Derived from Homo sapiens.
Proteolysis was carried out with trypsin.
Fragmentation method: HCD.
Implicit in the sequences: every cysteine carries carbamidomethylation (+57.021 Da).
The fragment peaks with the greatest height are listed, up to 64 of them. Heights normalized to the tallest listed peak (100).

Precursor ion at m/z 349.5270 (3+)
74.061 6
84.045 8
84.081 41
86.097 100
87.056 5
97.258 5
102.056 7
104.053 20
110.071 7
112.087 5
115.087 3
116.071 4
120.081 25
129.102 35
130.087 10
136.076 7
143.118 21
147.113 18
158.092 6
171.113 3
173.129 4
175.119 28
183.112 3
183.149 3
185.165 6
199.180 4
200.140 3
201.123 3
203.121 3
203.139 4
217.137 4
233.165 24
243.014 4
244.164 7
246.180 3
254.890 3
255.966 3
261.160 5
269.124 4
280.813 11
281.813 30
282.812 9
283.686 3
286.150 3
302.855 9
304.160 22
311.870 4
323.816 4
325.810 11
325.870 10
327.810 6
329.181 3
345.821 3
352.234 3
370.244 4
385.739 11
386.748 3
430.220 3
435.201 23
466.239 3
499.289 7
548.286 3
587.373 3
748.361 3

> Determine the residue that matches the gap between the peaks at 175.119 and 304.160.
The spacing comes out at 129.041. That corresponds to glutamate (E), residue mass 129.043.

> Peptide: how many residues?
The peptide has 9 residues.

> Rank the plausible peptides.
GLKAELMER
Confidence in the match: confident, 99%
Runners-up: none

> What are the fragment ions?
* 84.045 = imm(E-H2O)
* 84.081 = imm(K-NH3)
* 86.097 = imm(L/I)
* 102.056 = imm(E)
* 104.053 = imm(M)
* 112.087 = imm(R-NH3)
* 143.118 = a2
* 158.092 = y1-NH3
* 171.113 = b2
* 175.119 = y1
* 286.150 = y2-H2O
* 304.160 = y2
* 329.181 = KAE internal
* 352.234 = b4-H2O
* 370.244 = b4
* 430.220 = y7-NH3++
* 435.201 = y3
* 499.289 = b5
* 548.286 = y4
* 748.361 = y6

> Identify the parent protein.
Heterogeneous nuclear ribonucleoprotein U (HNRNPU, Q00839), residues 29 to 37.